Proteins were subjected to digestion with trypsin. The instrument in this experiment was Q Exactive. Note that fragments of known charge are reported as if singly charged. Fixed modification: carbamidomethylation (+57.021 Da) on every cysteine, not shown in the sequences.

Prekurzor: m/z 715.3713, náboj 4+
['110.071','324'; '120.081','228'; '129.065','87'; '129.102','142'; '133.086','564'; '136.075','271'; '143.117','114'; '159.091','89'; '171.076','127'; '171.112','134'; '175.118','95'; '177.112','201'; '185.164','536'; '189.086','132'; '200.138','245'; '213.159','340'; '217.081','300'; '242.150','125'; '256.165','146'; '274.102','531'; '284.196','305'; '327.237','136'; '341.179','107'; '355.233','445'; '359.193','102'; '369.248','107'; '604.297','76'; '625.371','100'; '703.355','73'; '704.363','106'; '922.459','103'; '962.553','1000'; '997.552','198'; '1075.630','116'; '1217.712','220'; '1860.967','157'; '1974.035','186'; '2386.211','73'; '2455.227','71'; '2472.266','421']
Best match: TDGLPTYHLANVVDDHLMQITHVIR - 90%
Molecular formula: C126H200N36O38S
Calculated monoisotopic mass: 2857.4545 Da
Precursor mass error: +0.6 ppm
Explained intensity: 34%
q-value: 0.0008
Neutral mass: 2857.456 Da
Stretches of unproven order: T1-D2, P5-Y7, A10-L17, M18-I20, T21-I24
Labelled peaks:
* 110.071 = imm(H)
* 136.075 = imm(Y)
* 175.118 = y1+
* 189.086 = a2+
* 217.081 = b2+
* 274.102 = b3+
* 625.371 = y5+
* 704.363 = y18+++
* 922.459 = b17-H2O++
* 997.552 = y8+
* 1860.967 = y16+
* 1974.035 = y17+
* 2455.227 = y21-NH3+
* 2472.266 = y21+